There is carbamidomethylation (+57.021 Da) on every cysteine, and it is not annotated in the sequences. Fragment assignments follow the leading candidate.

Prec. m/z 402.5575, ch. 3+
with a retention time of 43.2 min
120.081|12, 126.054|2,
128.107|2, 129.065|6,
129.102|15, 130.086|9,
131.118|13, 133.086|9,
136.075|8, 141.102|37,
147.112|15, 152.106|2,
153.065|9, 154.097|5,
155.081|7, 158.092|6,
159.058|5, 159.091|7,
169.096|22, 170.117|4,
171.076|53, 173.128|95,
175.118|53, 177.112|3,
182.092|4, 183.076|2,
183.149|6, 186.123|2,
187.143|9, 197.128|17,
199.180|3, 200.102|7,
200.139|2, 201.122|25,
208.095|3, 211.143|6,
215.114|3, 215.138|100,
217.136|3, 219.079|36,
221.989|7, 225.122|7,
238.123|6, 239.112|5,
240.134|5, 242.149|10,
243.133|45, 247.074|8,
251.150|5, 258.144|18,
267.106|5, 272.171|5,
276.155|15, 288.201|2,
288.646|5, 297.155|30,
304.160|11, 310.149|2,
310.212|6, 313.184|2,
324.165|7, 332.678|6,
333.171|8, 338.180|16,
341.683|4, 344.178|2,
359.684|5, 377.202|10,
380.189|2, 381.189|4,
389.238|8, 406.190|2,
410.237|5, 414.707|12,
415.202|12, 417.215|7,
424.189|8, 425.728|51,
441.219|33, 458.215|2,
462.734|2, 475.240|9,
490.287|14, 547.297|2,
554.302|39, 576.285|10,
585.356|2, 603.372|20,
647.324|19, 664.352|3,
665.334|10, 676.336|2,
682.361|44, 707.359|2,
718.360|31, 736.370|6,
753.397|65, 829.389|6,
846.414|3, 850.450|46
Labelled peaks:
215.138 a2
753.397 y6
175.118 y1
425.728 y7++
850.450 y7
243.133 b2
682.361 y5
554.302 y4
141.102 internal PA-CO
441.219 y3
297.155 internal PAQ
169.096 internal PA
304.160 y2
377.202 y6++
665.334 y5-NH3
242.149 internal QL
333.171 y5-NH3++
424.189 y3-NH3
225.122 b2-H2O
417.215 y7-NH3++
200.102 internal AQ
736.370 y6-NH3
183.149 internal LP-CO
158.092 y1-NH3
332.678 y5-H2O++
211.143 internal LP
239.112 internal HE-CO
251.150 internal LH
267.106 internal HE
410.237 internal LPAQ
341.683 y5++
664.352 y5-H2O
313.184 internal AQL
547.297 internal PAQLH
380.189 internal LHE
676.336 internal PAQLHE
Proposed peptide: IELPAQLHER [firm, 99%]
Precursor error: -4.8 ppm | Intensity explained: 52% | Bonds covered: 8 of 9 | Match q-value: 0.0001 | Order taken from the database: I1-E2
Probably co-isolated: DMLQAATHYR/3 at m/z 402.53, with b2 247.074, y2 338.180, y3 475.240, y4 576.285, y5 647.324, y6 718.360, y7 846.414

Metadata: Sample organism: Mus musculus. Experimental condition: material: male germ cells; fraction: fraction 2. Digestion of the proteins employed trypsin. Acquisition: HCD on Q Exactive HF.